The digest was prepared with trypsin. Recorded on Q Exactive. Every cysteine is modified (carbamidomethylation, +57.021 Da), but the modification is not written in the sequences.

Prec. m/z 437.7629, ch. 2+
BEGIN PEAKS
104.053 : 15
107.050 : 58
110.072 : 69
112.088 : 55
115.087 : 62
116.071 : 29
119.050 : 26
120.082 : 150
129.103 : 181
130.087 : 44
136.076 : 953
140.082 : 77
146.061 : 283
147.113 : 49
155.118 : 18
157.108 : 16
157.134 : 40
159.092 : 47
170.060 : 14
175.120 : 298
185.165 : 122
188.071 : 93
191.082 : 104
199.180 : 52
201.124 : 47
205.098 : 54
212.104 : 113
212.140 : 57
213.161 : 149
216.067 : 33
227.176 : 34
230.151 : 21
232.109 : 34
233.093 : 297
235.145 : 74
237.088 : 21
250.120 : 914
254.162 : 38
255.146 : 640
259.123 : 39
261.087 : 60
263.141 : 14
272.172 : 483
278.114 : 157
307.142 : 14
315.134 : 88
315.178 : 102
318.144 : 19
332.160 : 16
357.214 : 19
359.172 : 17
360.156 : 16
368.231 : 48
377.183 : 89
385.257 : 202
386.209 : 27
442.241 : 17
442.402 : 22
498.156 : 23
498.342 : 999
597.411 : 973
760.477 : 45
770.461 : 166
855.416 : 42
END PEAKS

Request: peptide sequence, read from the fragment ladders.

The precursor at m/z 437.7629, charge 2+, has a neutral mass of 873.511 Da.

y series, reading in from the C-terminus, initial value water plus a proton (19.018):
y1 175.120: +156.102 = R
y2 272.172: +97.052 = P
y3 385.257: +113.085 = L/I
y4 498.342: +113.085 = L/I
y5 597.411: +99.069 = V
y6 760.477: +163.066 = Y
What is left from the last y ion to MH+: 114.04 = N

b series, N-terminal residue first, counted from a proton (1.007):
b2 278.114: +277.107 = a mass that would fit N + Y
b3 377.183: +99.069 = V

Spectrum assigned to NYVLIPR (calc. 873.507 Da). The masses do not tell L from I, so that choice is not read from the ladders.

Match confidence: 0.99
What each peak is: {"175.120": "y1", "272.172": "y2", "385.257": "y3", "498.342": "y4", "597.411": "y5", "760.477": "y6", "278.114": "b2", "377.183": "b3", "157.108": "y1-H2O", "254.162": "y2-H2O", "255.146": "y2-NH3", "368.231": "y3-NH3", "261.087": "b2-NH3", "359.172": "b3-H2O", "360.156": "b3-NH3", "250.120": "a2", "185.165": "int VL-CO", "199.180": "int LI-CO", "213.161": "int VL", "227.176": "int LI", "235.145": "int YV-CO", "263.141": "int YV", "112.088": "Imm-R-NH3", "136.076": "Imm-Y"}